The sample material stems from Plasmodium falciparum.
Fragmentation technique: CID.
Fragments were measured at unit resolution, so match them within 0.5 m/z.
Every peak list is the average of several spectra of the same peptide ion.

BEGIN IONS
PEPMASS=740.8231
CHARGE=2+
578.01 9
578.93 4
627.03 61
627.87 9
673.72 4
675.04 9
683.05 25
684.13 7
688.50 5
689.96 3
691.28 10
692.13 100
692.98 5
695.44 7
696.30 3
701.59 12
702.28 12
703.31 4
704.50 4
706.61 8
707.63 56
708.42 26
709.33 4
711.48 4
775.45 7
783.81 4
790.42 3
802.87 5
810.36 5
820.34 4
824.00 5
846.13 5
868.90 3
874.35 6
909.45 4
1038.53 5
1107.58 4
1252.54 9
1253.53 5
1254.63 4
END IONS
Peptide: KFS(ph)ETTVQSDMK - 90%; else KFSETTVQS(ph)DMK - 5%
Too few site-determining ions to place the modification firmly.
Modifications: phosphorylation on S3; Cleavages seen: 3 of 11; Residues the ladder does not order: K1-S3, V7-K12
Interpreted peaks, assuming the first: 692.13 [p-H3PO4++]; 707.63 [y6]; 775.45 [b7-H3PO4]; 1038.53 [y9]; 909.45 [y8]; 1107.58 [y10-H3PO4]; 790.42 [y7-H2O]